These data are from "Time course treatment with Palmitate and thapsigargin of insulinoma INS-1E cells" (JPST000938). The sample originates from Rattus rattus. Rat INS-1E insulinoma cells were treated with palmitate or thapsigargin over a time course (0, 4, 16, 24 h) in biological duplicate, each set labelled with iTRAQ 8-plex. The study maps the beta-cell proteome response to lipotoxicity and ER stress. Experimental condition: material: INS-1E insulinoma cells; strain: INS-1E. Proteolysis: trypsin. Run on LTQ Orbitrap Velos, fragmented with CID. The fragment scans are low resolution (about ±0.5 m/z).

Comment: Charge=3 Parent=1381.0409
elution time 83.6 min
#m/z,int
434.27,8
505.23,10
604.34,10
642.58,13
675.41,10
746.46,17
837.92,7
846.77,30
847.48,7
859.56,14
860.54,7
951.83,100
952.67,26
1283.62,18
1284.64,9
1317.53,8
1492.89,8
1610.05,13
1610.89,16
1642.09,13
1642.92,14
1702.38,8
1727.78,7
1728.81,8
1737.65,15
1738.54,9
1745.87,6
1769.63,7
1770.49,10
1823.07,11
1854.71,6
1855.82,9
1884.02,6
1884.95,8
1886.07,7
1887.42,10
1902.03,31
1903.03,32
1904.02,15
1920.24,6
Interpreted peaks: 434.27 = b1, 505.23 = b2, 604.34 = b3, 642.58 = y10(2+), 675.41 = b4, 746.46 = b5, 859.56 = b6, 860.54 = b6 iso1, 951.83 = y16(2+), 1283.62 = y10, 1284.64 = y10 iso1, 1642.09 = y29(2+), 1745.87 = a15, 1769.63 = y32(2+), 1854.71 = y34(2+), 1884.02 = y16-18, 1884.95 = y16-17, 1886.07 = y16-17 iso1, 1902.03 = y16, 1903.03 = y16 iso1
Leading candidate: (+304.21)-EAVAALPSDVTTQSVM(+15.99)GFDPLPPVDTIYSYVRPER - very likely
Mods: an iTRAQ 8-plex tag on the N-terminus and oxidation on M16 | Formula: C178[13C]7H290N45[15N]O59S | Monoisotopic mass: 4140.1032 Da | Intensity explained: 58% | Backbone bonds with an ion: 8 of 34 | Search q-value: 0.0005 | Order not fixed by the main ion series: P7-D19, P20-D25, T26-R35